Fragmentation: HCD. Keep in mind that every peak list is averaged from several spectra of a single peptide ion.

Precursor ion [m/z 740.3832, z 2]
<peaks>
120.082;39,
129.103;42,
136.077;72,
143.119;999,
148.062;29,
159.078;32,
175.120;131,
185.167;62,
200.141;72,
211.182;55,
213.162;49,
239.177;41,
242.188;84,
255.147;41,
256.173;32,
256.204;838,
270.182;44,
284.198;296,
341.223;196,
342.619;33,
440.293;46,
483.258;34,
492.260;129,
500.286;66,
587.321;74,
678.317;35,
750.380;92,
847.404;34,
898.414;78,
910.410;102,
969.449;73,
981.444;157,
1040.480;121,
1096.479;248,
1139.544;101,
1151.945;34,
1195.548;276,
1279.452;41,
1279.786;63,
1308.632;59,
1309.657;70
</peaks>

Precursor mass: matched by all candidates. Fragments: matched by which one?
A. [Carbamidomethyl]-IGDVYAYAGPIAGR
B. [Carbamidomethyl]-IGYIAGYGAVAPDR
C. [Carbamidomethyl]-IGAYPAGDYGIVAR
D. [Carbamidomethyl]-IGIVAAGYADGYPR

Candidate D: [Carbamidomethyl]-IGIVAAGYADGYPR. Match counts for b and y ions: 3 for A, 2 for B, 2 for C and 10 for D.

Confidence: almost certain
Identified fragments: a(1) 143.12 | int. IVA 284.20 | b(3) 341.22 | y(1) 175.12 | y(4) 492.26 | y(10) 1040.48 | y(11) 1139.54 | y(8) 898.41 | y(9) 969.45 | imm(Y) 136.08 | a(2) 200.14 | y(13) 1309.66 | int. IV-CO 185.17 | int. IV 213.16 | b(4) 440.29 | int. GIV 270.18 | y(2)-NH3 255.15 | y(6) 678.32